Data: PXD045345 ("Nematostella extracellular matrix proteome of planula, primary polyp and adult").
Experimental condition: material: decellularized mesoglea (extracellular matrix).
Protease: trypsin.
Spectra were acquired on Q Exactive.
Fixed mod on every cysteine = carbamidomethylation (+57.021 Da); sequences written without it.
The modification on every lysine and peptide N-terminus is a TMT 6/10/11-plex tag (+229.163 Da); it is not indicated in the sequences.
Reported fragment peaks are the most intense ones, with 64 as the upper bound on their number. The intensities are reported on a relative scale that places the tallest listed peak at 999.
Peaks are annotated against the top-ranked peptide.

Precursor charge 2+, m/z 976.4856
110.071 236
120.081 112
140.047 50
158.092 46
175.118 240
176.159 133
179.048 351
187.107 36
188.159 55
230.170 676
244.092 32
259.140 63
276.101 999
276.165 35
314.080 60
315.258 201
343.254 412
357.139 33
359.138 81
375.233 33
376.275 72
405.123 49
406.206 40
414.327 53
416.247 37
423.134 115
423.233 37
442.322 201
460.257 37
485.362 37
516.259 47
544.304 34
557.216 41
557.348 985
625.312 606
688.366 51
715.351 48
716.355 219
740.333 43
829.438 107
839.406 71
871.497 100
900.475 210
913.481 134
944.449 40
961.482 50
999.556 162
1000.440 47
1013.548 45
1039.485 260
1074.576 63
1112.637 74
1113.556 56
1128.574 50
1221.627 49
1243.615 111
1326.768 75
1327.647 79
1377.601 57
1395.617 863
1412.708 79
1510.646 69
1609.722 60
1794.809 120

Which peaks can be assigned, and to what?
175.12 y1
276.17 y2
423.23 y3
625.31 y5
740.33 y6
839.41 y7
1039.49 y9
1395.62 y13
1510.65 y14
1609.72 y15
343.25 b1
442.32 b2
557.35 b3
913.48 b7
1113.56 b9
1327.65 b11
158.09 y1-NH3
259.14 y2-NH3
406.21 y3-NH3
1377.60 y13-H2O
315.26 a1
414.33 a2
244.09 int. GDA
357.14 int. DPSG
557.22 int. PSGDAE
120.08 imm. F
230.17 intact tag

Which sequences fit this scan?
* LVDPSGDAEVDAMFTR [secure, 99%]

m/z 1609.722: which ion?
Ion y15 is the peak at m/z 1609.722: the last 15 residues (VDPSGDAEVDAMFTR), charge 1+.